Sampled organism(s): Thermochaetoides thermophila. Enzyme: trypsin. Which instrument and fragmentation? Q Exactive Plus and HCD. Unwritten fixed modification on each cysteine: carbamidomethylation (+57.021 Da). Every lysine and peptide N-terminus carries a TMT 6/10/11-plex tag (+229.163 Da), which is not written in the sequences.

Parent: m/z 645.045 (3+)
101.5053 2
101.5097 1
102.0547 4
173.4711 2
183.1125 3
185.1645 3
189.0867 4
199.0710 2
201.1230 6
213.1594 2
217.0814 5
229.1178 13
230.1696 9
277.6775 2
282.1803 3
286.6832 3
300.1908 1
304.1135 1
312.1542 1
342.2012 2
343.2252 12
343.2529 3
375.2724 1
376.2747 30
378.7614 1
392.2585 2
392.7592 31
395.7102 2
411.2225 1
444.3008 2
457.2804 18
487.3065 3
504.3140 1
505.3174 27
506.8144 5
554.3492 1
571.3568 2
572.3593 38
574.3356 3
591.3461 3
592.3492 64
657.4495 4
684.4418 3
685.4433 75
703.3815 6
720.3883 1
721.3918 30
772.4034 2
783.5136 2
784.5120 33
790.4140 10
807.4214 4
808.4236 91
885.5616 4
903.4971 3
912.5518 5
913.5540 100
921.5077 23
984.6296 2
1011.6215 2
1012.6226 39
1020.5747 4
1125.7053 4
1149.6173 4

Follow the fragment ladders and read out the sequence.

With m/z 645.045 and charge 3+, the precursor has a neutral mass of 1932.113 Da.

y fragments, read from the C-terminus, starting with one water and one proton (19.018):
y1 376.2747: +357.2569 = K(+229.16)
y2 505.3174: +129.0427 = E
y3 592.3492: +87.0318 = S
y4 721.3918: +129.0426 = E
y5 808.4236: +87.0318 = S
y6 921.5077: +113.0841 = L/I
y7 1020.5747: +99.0670 = V
y8 1149.6173: +129.0426 = E
Delta mass, final y ion to intact peptide (MH+): 783.50 = unidentified residues

b ladder (N-terminus first), start = proton (1.007):
b1 343.2529: +342.2456 = L/I with the terminal +229.16
b2 444.3008: +101.0479 = T
b3 572.3593: +128.0585 = Q
b4 685.4433: +113.0840 = L/I
b5 784.5120: +99.0687 = V
b6 913.5540: +129.0420 = E
b7 1012.6226: +99.0686 = V
b8 1125.7053: +113.0827 = L/I

ITQIVEVISESEK matches; calculated mass 1932.119 Da. The mass differences alone cannot distinguish L from I.

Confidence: 0.99
Peak identities: y1 376.27, y2 505.32, y3 592.35, y4 721.39, y5 808.42, y6 921.51, y7 1020.57, y8 1149.62, b1 343.25, b2 444.30, b3 572.36, b4 685.44, b5 784.51, b6 913.55, b7 1012.62, b8 1125.71, y2-H2O 487.31, y3-H2O 574.34, y4-H2O 703.38, y5-H2O 790.41, y5-H2O++ 395.71, y6-H2O 903.50, b3-H2O 554.35, a4 657.45, a6 885.56, a7 984.63, internal-IS-H2O 183.11, internal-IV-CO 185.16, internal-SE-CO 189.09, internal-SE-H2O 199.07, internal-IS 201.12, internal-IV 213.16, internal-SE 217.08, internal-VE 229.12, internal-VIS-H2O 282.18, internal-VIS 300.19, internal-SES 304.11, internal-IVE 342.20, Imm-E 102.05, cleaved tag 230.17